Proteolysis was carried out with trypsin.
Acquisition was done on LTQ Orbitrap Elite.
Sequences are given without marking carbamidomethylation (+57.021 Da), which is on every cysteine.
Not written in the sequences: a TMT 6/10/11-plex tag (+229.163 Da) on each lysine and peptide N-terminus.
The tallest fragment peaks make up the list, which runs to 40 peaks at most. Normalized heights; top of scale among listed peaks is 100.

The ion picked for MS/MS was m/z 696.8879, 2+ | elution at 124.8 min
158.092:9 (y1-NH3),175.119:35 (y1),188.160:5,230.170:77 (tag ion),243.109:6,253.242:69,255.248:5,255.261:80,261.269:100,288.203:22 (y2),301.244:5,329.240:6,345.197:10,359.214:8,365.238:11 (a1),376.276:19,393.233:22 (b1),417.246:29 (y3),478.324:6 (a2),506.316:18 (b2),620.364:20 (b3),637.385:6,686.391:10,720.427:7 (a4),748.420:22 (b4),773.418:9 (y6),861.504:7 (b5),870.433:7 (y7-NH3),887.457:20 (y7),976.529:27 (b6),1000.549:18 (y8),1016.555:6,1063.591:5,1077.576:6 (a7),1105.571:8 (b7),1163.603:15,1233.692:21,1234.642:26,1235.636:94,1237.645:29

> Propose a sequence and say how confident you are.
  YINQLDELR, near certain

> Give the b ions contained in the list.
b1, b2, b3, b4, b5, b6 and b7.